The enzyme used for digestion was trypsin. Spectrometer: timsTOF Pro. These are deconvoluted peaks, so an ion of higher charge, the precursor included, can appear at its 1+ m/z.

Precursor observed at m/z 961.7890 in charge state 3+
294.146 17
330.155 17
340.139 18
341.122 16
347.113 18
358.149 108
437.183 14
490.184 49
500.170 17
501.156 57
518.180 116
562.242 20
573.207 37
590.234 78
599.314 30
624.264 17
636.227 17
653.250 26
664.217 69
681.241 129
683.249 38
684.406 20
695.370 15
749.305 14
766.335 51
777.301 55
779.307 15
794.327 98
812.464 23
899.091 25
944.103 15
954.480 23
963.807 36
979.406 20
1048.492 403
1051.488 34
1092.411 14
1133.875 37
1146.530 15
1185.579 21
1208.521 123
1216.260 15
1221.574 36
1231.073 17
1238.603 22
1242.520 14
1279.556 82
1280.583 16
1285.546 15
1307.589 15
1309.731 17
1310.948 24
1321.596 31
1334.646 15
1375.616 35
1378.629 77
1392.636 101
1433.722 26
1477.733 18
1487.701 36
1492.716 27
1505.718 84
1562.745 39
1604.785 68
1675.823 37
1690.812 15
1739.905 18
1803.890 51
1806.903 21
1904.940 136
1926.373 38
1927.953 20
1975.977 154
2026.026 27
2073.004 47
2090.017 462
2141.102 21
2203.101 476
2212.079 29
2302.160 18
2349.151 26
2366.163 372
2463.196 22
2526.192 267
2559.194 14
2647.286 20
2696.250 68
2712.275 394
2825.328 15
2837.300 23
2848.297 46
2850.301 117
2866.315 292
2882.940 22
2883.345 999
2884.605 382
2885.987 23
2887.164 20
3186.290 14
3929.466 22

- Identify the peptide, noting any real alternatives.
  GNWC[Carbamidomethyl]YINATLQALVAC[Carbamidomethyl]PPM[Oxidation]YHLM[Oxidation]K, 99%

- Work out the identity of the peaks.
  294.146,y2
1048.492,y8
1208.521,y9
1279.556,y10
1378.629,y11
1562.745,y13
1690.812,y14
1803.890,y15
1904.940,y16
1975.977,y17
2090.017,y18
2203.101,y19
2366.163,y20
2526.192,y21
2712.275,y22
358.149,b3
518.180,b4
681.241,b5
794.327,b6
979.406,b8
1321.596,b11
1392.636,b12
1505.718,b13
1604.785,b14
1675.823,b15
2026.026,y18-CH4SO
2073.004,y18-NH3
2302.160,y20-CH4SO
2349.151,y20-NH3
340.139,b3-H2O
341.122,b3-NH3
500.170,b4-H2O
501.156,b4-NH3
664.217,b5-NH3
777.301,b6-NH3
1375.616,b12-NH3
1487.701,b13-H2O
330.155,a3
490.184,a4
653.250,a5
766.335,a6
2883.345,parent
437.183,C[Carbamidomethyl]YI internal